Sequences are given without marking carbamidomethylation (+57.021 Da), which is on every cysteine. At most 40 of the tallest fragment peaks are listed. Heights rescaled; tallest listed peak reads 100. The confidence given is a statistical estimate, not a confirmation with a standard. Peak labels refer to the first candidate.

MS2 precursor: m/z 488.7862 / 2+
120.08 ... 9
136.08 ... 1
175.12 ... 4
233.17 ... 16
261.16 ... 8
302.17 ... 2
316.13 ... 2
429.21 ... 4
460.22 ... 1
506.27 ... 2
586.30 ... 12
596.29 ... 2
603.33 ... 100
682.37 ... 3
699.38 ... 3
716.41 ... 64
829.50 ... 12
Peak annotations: y1 +R = 175.12, y3 +W[Dioxidation]L = 506.27, y4 +P = 603.33, y4 2+ = 302.17, y5 +L = 716.41, y6 +L = 829.50, b2 +FL = 261.16, y4-NH3 = 586.30, y5-NH3 = 699.38, a2 = 233.17, internal PW[Dioxidation] = 316.13, internal LPW[Dioxidation] = 429.21, Imm-F = 120.08
Match: FLLPW[Dioxidation]LR
Estimated probability: 0.90
Modifications: dioxidation on W5; Formula: C49H73N11O10; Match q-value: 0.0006; Source protein: AMP-binding enzyme domain-containing protein (BN1205_094230, B6KA83); Residues: 856-862; Species: Toxoplasma gondii; Neutral mass: 975.558 Da; Residues whose order the peaks leave open: W5-L6

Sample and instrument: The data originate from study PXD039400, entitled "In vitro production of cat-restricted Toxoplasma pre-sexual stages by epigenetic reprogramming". Organisms in this study: Homo sapiens and Toxoplasma gondii RH. Recorded for this sample: strain: RH AP2XII-1 mAID / AP2XI-2 mAID; material: infected human foreskin fibroblast cells; genotype: AP2XII-1 and AP2XI-2 conditional double knockdown (auxin-inducible degron); treatment: indole-3-acetic acid (AP2 depletion); time: 48 h; medium: DMEM with 10% fetal bovine serum. Proteolysis was carried out with trypsin. Data were collected on Q Exactive HF.